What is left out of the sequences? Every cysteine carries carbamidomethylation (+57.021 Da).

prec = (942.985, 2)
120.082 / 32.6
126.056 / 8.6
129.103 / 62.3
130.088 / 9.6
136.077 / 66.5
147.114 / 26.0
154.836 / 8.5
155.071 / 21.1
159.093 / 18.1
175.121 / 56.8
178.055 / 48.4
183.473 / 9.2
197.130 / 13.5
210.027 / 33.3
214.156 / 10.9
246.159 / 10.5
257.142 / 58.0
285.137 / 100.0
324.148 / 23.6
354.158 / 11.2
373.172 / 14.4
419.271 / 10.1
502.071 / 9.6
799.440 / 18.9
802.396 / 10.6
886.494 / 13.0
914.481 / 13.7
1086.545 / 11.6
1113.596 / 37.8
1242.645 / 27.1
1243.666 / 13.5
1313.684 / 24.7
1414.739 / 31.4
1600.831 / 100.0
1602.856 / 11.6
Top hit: HFSVTAEGGLSPAQVTGAR (prob. 0.90)
Molecular formula: C81H129N25O27; Calculated monoisotopic mass: 1883.9490 Da; Share of listed intensity explained: 52%; Bonds covered: 8 of 18; From protein: Sarcoplasmic/endoplasmic reticulum calcium ATPase 3 (ATP2A3, Q93084); Position in protein: 15-33; Taxon: Homo sapiens; Order not fixed by the main ion series: H1-F2, S3-V4, G8-S11, P12-G17
Annotated peaks: Imm-F 120.082, y(1) 175.121, y(2) 246.159, a(2) 257.142, b(2) 285.137, b(3)-H2O 354.158, y(8) 799.440, y(12) 1113.596, y(13) 1242.645, y(14) 1313.684, y(15) 1414.739, y(17) 1600.831

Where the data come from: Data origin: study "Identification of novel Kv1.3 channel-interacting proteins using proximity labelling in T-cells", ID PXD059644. The specimen is from Homo sapiens. Sample details: strain: Jurkat clone E6-1; material: cells; medium: RPMI-1640 with 10% FBS. Digested with trypsin. Instrument = Q Exactive. Fragment peaks have been charge-reduced to 1+ wherever their charge could be determined.